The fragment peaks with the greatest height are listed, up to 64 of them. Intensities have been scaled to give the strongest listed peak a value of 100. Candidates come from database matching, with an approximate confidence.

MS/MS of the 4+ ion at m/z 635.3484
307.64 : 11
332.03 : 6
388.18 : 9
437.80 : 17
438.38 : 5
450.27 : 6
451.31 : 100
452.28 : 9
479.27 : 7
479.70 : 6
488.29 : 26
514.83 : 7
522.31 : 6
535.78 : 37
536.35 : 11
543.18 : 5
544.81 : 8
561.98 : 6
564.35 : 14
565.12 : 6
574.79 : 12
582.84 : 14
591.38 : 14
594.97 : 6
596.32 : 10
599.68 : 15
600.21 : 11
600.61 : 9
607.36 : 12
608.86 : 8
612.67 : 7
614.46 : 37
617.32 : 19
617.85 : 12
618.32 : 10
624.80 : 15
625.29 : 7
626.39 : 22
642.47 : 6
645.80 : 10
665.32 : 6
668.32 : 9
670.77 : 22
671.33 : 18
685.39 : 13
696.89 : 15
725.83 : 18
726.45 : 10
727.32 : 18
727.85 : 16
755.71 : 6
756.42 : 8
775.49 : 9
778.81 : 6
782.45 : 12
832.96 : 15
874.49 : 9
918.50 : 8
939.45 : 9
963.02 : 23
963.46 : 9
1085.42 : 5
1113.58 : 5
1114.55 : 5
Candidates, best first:
1) (tmtpro)-AQTGLVTLDSGYGNTAAYK(tmtpro) | very high, 99%
Modifications: a TMTpro tag on the N-terminus and a TMTpro tag on K19
Elemental formula: C100[13C]14H182N24[15N]4O36
Precursor mass error: +0.9 ppm
Explained intensity: 39%
Backbone bonds with an ion: 11 of 18
Measured neutral mass: 2537.364 Da
Peak labels: 307.64 -> y2^2, 451.31 -> y1, 452.28 -> y1 iso1, 514.83 -> y7^2, 596.32 -> y2-18 or y8^2, 614.46 -> y2, 624.80 -> y9^2, 645.80 -> b10^2, 665.32 -> b11-18^2, 668.32 -> y10^2 or y3-17, 685.39 -> y3, 725.83 -> y11^2, 756.42 -> y4, 775.49 -> b5, 782.45 -> y12^2, 874.49 -> b6, 918.50 -> b16-18^2, 939.45 -> y15^2, 963.02 -> b17^2

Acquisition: Organism of origin: Streptomyces formicae. The protein sample was treated with trypsin for digestion. Spectra were recorded on Orbitrap Eclipse using CID fragmentation. MS2 resolution: low (0.5 m/z tolerance).